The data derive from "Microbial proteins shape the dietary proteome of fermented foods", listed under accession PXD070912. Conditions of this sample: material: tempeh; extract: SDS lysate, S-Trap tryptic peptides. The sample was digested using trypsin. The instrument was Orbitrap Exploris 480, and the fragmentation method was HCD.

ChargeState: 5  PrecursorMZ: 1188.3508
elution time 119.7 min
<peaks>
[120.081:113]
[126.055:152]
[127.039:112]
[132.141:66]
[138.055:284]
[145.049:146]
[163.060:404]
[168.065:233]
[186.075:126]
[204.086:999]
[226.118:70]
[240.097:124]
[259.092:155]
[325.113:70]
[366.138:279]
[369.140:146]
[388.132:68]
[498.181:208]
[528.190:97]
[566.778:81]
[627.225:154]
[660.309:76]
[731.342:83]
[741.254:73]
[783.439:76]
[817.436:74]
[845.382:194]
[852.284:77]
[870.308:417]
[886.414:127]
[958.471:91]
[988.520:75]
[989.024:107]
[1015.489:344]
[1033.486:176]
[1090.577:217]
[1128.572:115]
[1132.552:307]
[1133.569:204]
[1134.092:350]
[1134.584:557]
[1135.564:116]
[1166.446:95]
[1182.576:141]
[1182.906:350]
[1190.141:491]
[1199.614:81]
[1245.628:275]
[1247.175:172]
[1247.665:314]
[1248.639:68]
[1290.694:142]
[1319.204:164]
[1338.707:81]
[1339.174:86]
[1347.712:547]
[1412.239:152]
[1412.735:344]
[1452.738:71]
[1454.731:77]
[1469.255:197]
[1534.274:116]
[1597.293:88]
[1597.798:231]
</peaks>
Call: unidentified
Neutral mass: 5936.718 Da